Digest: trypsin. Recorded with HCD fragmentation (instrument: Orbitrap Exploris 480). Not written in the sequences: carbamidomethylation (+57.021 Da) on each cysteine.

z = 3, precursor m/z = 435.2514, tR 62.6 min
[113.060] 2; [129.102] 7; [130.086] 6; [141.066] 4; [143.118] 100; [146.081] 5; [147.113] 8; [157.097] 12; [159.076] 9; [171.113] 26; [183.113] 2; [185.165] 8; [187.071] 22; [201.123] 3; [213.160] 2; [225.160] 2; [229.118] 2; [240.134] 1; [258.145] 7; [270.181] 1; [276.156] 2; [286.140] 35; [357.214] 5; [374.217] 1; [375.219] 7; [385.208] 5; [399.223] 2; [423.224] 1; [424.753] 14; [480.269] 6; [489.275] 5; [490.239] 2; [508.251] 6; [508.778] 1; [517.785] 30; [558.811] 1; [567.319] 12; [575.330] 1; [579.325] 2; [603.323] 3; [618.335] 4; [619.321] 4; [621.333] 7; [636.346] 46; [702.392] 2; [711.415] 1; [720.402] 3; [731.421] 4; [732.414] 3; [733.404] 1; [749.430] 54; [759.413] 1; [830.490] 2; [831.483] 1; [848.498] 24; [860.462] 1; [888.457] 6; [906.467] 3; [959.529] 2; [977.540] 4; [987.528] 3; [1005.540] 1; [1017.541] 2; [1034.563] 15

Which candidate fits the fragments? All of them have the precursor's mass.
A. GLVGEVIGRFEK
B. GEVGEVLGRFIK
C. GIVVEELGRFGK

A.

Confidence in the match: 0.99
Assignments:
  129.10 y1-H2O
  130.09 y1-NH3
  143.12 a2
  147.11 y1
  157.10 VG internal
  159.08 GE-CO internal
  171.11 b2
  185.17 LV-CO internal
  187.07 GE internal
  201.12 EV-CO internal
  213.16 LV internal
  229.12 EV internal
  258.15 y2-H2O
  270.18 b3
  276.16 y2
  286.14 VGE internal
  375.22 y6++
  385.21 VGEV internal
  399.22 LVGE internal
  423.22 y3
  424.75 y7++
  480.27 y8-H2O++
  489.28 y8++
  490.24 GRFE internal
  508.78 y9-H2O++
  517.79 y9++
  558.81 y10-NH3++
  567.32 y10++
  579.33 y4
  618.34 y5-H2O
  619.32 y5-NH3
  636.35 y5
  731.42 y6-H2O
  749.43 y6
  830.49 y7-H2O
  848.50 y7
  959.53 y8-H2O
  977.54 y8
  1017.54 y9-NH3
  1034.56 y9